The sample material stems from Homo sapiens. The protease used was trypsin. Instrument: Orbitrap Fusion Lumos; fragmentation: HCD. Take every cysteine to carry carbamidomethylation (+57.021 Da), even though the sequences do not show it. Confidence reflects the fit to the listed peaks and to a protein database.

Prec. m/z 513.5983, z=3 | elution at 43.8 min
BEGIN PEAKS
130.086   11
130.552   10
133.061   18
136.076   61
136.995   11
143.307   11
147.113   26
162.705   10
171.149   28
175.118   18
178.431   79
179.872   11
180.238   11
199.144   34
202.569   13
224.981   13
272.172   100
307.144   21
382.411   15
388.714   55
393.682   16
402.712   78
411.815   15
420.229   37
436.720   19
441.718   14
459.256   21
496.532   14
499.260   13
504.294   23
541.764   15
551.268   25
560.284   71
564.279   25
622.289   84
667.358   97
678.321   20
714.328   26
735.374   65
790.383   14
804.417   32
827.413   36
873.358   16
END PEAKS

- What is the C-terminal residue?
  Lysine [K].

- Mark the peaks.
  y1 +K	147.11
y2 +C	307.14
y3 +L	420.23
y5 +SD	622.29
y6 +L	735.37
y7++ +H	436.72
b4	504.29
b5 +Y	667.36
b6 +H	804.42
b6++	402.71
b7++ +L	459.26
b9++ +SD	560.28
y1-NH3	130.09
immonium Y	136.08

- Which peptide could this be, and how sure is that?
  TRFVYHLSDLCK - very strong

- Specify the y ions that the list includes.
  y1, y2, y3, y5, y6 and y7.

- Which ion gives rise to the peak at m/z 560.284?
  At m/z 560.284: b9++, corresponding to the first 9 residues (TRFVYHLSD), charge 2+.

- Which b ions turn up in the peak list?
  b4, b5, b6, b7 and b9.

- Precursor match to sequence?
  Since the calculated m/z is 513.5977, the error works out to +1.3 ppm.